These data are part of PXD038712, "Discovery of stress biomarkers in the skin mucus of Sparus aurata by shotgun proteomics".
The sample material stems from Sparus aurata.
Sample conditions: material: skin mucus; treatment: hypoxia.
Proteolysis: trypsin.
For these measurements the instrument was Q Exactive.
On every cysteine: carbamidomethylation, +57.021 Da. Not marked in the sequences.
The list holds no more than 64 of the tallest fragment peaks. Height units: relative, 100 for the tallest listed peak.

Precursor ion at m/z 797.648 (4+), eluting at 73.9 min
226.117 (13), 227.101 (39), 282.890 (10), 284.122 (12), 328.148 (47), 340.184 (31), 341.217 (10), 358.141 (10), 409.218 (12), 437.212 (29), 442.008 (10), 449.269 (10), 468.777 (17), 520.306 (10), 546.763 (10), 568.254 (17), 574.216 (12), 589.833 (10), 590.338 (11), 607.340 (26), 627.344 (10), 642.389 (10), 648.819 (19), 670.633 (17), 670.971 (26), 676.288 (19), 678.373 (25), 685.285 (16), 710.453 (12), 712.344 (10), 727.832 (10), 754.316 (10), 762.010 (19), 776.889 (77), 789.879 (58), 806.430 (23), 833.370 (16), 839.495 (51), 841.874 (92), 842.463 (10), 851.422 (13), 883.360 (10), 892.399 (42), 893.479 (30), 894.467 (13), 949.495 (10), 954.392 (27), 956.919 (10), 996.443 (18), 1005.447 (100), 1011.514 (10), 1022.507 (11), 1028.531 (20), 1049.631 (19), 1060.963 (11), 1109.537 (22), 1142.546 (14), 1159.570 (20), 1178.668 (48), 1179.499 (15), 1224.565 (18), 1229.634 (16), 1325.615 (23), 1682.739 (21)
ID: VLQQKLEPLEPETPMETDSESGAASASSKK
Est. probability: 99%
Elemental formula: C134H223N35O52S
Theoretical neutral mass: 3186.5602 Da
Matched intensity: 62%
Backbone bonds with an ion: 19 of 29
From protein: Ubiquitin carboxyl-terminal hydrolase (USP14, A0A671Y160)
Protein positions: 210-239
Organism: Sparus aurata
Assigned peaks: 449.269 y4 | 520.306 y5 | 607.340 y6 | 678.373 y7 | 806.430 y9 | 1022.507 y11 | 1109.537 y12 | 1224.565 y13 | 1325.615 y14 | 727.832 y15²⁺ | 1682.739 y17 | 841.874 y17²⁺ | 892.399 y18²⁺ | 956.919 y19²⁺ | 1005.447 y20²⁺ | 670.633 y20³⁺ | 341.217 b3 | 710.453 b6 | 839.495 b7 | 468.777 b8²⁺ | 1049.631 b9 | 1178.668 b10 | 589.833 b10²⁺ | 546.763 y12-NH3²⁺ | 833.370 y17-NH3²⁺ | 996.443 y20-H2O²⁺ | 1060.963 y21-H2O²⁺ | 227.101 internal EP | 328.148 internal PET | 340.184 internal LEP | 358.141 internal PME | 574.216 internal PMETD | 685.285 internal PETPME | 590.338 b10²⁺ isotope | 670.971 y20³⁺ isotope